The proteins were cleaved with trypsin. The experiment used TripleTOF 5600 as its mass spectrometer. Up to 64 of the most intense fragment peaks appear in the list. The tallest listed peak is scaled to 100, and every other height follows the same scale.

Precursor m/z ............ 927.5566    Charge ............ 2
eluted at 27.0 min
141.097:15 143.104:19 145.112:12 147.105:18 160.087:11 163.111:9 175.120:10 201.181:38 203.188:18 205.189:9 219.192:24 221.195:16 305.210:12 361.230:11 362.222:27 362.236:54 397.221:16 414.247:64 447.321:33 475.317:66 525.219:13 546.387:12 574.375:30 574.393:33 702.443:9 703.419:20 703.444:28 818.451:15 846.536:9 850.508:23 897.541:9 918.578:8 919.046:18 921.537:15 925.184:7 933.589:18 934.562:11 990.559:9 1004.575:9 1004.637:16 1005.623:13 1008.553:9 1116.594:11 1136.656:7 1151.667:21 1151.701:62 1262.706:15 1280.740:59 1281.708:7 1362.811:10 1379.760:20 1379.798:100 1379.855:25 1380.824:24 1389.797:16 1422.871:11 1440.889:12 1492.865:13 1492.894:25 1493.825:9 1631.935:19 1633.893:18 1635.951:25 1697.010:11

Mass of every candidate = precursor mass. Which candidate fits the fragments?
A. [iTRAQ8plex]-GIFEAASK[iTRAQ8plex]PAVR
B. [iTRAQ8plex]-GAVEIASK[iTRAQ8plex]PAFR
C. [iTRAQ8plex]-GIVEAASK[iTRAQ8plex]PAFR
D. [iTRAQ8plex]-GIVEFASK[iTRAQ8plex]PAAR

D fits best. Matched b and y fragment ions: 5 for A, 3 for B, 9 for C and 16 for D.

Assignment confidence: 0.99
Annotation:
y1	175.120
b1	362.236
y4-NH3	397.221
y4	414.247
a2	447.321
b2	475.317
a3	546.387
b3	574.393
b4	703.419
y5	846.536
b5	850.508
parent-NH3 2+	919.046
b6	921.537
y6	933.589
b7-H2O	990.559
b7	1008.553
y8	1151.667
y9-H2O	1262.706
y9	1280.740
y10	1379.798
b8-H2O	1422.871
b8	1440.889
y11	1492.865